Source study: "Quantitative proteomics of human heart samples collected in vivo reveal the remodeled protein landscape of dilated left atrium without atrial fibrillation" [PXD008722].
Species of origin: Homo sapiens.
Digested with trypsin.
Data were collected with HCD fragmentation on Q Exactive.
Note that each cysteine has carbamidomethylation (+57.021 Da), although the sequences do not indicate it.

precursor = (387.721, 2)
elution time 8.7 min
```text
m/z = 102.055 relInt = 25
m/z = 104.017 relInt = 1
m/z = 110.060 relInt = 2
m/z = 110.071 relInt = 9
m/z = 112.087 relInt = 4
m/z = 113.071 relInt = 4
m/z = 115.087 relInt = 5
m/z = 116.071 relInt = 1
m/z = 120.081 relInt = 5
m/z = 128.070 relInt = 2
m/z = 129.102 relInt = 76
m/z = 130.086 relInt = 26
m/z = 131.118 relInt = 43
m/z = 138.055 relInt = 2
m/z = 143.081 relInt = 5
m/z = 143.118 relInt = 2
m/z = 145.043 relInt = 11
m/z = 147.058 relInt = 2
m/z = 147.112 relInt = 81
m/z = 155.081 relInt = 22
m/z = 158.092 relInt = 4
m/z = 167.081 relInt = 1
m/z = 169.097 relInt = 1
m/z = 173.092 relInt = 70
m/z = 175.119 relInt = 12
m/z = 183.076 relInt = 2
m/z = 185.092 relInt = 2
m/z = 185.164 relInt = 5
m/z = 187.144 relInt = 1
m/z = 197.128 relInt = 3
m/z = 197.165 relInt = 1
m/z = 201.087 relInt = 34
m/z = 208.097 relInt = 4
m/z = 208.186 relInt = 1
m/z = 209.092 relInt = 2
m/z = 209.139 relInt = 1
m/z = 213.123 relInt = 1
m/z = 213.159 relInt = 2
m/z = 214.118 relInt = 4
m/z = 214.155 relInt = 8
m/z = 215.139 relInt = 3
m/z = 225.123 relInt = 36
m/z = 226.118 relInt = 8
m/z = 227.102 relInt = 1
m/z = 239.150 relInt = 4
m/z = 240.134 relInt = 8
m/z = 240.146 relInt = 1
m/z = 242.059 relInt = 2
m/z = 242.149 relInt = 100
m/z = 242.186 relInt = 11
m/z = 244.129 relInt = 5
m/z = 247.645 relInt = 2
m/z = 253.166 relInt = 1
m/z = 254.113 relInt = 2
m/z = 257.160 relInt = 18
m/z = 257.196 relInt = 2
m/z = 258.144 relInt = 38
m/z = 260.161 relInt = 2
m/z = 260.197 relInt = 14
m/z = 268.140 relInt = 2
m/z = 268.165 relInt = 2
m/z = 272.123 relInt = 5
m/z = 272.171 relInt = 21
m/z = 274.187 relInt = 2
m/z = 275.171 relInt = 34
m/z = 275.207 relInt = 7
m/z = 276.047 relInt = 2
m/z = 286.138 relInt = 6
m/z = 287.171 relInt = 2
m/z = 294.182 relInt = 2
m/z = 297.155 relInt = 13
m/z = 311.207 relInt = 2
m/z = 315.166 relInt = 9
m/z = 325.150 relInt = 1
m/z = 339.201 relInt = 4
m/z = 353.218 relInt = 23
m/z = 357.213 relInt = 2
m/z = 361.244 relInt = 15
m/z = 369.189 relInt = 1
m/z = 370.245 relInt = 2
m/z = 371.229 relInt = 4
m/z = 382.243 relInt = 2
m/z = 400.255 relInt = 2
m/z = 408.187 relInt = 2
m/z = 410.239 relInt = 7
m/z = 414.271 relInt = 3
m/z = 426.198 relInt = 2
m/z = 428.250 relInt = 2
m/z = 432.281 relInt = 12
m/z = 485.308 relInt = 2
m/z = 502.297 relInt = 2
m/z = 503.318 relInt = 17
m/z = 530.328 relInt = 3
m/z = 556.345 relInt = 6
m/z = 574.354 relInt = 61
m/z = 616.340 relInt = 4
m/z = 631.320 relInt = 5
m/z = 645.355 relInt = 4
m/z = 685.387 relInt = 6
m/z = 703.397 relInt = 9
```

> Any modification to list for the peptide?
Nope.

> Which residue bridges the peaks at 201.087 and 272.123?
Difference 71.036, in line with alanine (A) (residue mass 71.037).

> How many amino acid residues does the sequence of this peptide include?
Number of residues: 8.

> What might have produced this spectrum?
AEAAATLK
Match confidence: 99%
Other contenders: none

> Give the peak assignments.
imm E (102.055) | y1-H2O (129.102) | y1-NH3 (130.086) | y1 (147.112) | a2 (173.092) | b2-H2O (183.076) | b2 (201.087) | int AAA (214.118) | y2-H2O (242.186) | a3 (244.129) | b3-H2O (254.113) | y2 (260.197) | b3 (272.123) | int AAAT (315.166) | b4-H2O (325.150) | int AATL (357.213) | y3 (361.244) | y4-H2O (414.271) | y4 (432.281) | y5-H2O (485.308) | y5 (503.318) | y6-H2O (556.345) | y6 (574.354) | y7-H2O (685.387) | y7 (703.397)

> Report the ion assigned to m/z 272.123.
Ion b3 is the peak at m/z 272.123: the first 3 residues (AEA), charge 1+.